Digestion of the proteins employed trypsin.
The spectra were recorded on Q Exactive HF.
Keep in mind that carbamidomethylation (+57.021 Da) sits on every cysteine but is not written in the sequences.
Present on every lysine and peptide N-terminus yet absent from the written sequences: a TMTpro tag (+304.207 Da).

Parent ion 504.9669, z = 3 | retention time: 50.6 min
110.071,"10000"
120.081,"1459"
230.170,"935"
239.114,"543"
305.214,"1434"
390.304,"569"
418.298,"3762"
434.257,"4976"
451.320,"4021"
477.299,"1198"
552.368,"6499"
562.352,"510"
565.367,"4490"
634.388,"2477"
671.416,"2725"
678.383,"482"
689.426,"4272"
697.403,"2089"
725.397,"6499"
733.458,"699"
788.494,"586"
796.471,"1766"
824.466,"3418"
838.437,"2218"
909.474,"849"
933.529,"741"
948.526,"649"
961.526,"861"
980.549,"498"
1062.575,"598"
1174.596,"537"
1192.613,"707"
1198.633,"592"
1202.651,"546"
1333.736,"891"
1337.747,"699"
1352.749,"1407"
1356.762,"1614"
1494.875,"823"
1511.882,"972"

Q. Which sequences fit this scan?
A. LFCVHTK 0.99

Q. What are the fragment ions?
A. y1 = 451.320; y2 = 552.368; y3 = 689.426; y4 = 788.494; y5 = 948.526; b1 = 418.298; b2 = 565.367; b3 = 725.397; b4 = 824.466; b5 = 961.526; b6 = 1062.575; y3-H2O = 671.416; a1 = 390.304; a3 = 697.403; a4 = 796.471; a5 = 933.529; internal HT = 239.114; H immonium = 110.071; F immonium = 120.081; whole tag = 305.214

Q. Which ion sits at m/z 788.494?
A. The peak at m/z 788.494 belongs to y4, i.e. the last 4 residues (VHTK), charge 1+.

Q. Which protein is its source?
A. Enhancer of mRNA-decapping protein 4 (Edc4, Q3ZAV8), residues 508 to 514.